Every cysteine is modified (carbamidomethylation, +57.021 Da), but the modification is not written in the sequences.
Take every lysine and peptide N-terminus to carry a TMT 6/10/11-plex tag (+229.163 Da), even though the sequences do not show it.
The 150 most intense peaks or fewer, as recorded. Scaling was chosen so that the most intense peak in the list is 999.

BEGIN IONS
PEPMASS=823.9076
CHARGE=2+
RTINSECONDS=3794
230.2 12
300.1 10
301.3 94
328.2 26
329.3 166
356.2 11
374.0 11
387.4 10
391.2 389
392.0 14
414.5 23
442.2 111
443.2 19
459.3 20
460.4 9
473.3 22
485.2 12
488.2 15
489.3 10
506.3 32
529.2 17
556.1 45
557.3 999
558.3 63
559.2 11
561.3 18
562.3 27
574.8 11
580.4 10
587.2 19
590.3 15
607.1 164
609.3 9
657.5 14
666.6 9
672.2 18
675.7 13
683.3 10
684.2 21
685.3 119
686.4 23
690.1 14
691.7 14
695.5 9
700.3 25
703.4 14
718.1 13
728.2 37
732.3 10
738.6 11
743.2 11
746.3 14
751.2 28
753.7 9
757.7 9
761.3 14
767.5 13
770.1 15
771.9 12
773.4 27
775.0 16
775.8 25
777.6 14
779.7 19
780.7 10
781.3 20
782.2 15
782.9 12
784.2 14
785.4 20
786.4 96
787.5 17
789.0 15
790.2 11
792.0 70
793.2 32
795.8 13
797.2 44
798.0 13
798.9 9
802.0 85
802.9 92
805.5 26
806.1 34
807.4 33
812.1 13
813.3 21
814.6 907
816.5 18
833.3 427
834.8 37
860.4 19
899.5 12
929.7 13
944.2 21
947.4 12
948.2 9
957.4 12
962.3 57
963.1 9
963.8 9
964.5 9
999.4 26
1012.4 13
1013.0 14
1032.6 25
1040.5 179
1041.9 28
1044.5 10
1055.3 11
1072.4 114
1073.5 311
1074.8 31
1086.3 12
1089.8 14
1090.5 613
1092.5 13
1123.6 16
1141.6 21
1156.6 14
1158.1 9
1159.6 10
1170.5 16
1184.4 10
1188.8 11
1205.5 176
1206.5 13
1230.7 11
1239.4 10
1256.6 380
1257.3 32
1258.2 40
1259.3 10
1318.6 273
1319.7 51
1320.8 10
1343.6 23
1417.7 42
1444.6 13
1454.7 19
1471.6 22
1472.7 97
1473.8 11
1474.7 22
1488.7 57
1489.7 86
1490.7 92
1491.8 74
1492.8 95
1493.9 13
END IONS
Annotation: a1 = 301.3, b1 = 329.3, y3 = 391.2, b2 = 442.2, b2 isotope = 443.2, y4 = 506.3, b3 = 557.3, b3 isotope = 558.3, y5 = 607.1, b4 = 685.3, b4 isotope = 686.4, a5 = 786.4, precursor-H2O++ = 814.6, y7 = 833.3, y8 = 962.3, y8 isotope = 963.1, b7 = 1040.5, y9-H2O = 1072.4, y9 = 1090.5, b8 = 1141.6, y10 = 1205.5, y10 isotope = 1206.5, b9 = 1256.6, y11 = 1318.6, y11 isotope = 1319.7, b10 = 1343.6, b11 = 1472.7, b11 isotope = 1473.8
Possible identities:
- VLDQEPETDSER | 99%
Mass error: +0.5 ppm; Bonds covered: 10 of 11; From protein: Replication factor A protein 3 (PAPYR_9380, A0ABQ8UFP8); Residues: 29-40; Species: Paratrimastix pyriformis; Precursor neutral mass: 1645.801 Da; Residues the ladder does not order: P6-E7

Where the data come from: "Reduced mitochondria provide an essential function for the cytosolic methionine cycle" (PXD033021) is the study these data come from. The specimen is from Paratrimastix pyriformis. Sample details: material: cells; tmt channels: differential centrifugation subcellular fractions (LOPIT). Proteolysis was carried out with trypsin. Tandem mass spectra were obtained on Orbitrap Fusion by means of CID fragmentation. MS2 resolution: low (0.5 m/z tolerance).